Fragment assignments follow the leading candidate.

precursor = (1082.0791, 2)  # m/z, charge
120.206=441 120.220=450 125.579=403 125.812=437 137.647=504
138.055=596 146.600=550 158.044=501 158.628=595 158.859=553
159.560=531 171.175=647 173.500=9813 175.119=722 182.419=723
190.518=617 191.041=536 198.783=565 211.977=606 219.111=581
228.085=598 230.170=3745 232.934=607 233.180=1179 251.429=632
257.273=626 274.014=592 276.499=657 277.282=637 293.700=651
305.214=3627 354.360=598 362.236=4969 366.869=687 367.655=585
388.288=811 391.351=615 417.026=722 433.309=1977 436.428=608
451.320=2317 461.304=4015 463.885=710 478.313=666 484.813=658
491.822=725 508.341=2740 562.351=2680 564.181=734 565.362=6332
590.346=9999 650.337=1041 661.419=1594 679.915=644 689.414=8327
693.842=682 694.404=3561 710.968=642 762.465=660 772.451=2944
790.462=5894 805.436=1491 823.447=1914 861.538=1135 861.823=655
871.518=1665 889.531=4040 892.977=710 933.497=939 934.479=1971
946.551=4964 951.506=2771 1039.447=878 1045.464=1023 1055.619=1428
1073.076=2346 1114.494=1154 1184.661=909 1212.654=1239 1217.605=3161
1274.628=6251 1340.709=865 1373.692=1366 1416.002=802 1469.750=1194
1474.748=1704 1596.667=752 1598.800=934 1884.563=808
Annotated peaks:
305.214 → intact tag
362.236 → b1
433.309 → a2
451.320 → y1
461.304 → b2
508.341 → y2
562.351 → a3
565.362 → y3
590.346 → b3
661.419 → a4
689.414 → b4
694.404 → y4
762.465 → a5
772.451 → b5-H2O
790.462 → b5
805.436 → y5-H2O
823.447 → y5
861.538 → a6
871.518 → b6-H2O
889.531 → b6
933.497 → y6-H2O
934.479 → y6-NH3
946.551 → b7
951.506 → y6
1073.076 → precursor-H2O²⁺
1184.661 → a9
1212.654 → b9
1217.605 → y8
1274.628 → y9
1340.709 → b10
1373.692 → y10
1469.750 → b11
1474.748 → y11
1598.800 → b12
Match: [TMTpro]-GVEVTVGHEQEEGGK[TMTpro] (very strong)
Modifications: a TMTpro tag on the N-terminus and a TMTpro tag on K15
Matched intensity: 67%
Measured neutral mass: 2162.144 Da

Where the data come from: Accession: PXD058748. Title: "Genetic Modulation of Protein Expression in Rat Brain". Organism: Rattus norvegicus. The proteins were cleaved with trypsin. Fragmentation was carried out by HCD, with Orbitrap Fusion as the instrument.